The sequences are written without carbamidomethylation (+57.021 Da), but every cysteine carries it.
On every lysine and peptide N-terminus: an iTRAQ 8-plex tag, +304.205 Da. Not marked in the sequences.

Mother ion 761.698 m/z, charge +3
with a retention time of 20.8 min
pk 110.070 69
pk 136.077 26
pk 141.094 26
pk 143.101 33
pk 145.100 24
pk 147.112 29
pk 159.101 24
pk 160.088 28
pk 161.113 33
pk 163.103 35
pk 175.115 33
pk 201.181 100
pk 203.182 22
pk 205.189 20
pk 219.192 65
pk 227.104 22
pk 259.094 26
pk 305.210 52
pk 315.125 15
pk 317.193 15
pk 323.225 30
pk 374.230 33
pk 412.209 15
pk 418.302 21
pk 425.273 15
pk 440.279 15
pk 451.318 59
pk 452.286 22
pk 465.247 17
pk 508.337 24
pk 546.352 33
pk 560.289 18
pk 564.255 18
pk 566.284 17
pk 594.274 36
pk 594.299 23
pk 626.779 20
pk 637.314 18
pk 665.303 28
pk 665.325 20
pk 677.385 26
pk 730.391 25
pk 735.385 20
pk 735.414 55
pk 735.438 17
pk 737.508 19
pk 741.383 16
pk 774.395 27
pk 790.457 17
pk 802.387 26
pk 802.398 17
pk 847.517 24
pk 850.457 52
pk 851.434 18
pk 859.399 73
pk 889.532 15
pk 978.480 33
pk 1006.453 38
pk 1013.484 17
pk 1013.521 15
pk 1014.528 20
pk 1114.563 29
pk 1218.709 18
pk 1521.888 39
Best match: CEAHGFYTYN[Deamidated]AFVTAAR
How sure: almost certain, 99%
Other possibilities: none close
Modifications: deamidation on N10 | Calculated mass: 2282.0733 Da | Share of listed intensity explained: 33% | Backbone bonds with an ion: 12 of 16 | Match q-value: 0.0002 | From protein: Chitinase (Class II) (chi2;2, Q42515) | Order not fixed by the main ion series: A11-T14
Annotated peaks: 175.12 y1, 317.19 y3, 159.10 y3 2+, 735.41 y7, 850.46 y8, 1013.52 y9, 1114.56 y10, 465.25 b1, 594.27 b2, 665.33 b3, 802.39 b4, 859.40 b5, 1006.45 b6, 626.78 b8-H2O 2+, 566.28 a2, 978.48 a6, 110.07 immonium H, 136.08 immonium Y

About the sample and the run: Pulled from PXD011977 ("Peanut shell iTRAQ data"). Sample source (organism): Arachis hypogaea. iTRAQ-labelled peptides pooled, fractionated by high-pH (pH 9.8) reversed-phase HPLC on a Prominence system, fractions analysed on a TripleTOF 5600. Recorded for this sample: run type: fraction series; material: shell; extract: high-pH reversed-phase peptide fraction; itraq channels: mixed treatment conditions. Digested with trypsin. Source instrument: TripleTOF 5600.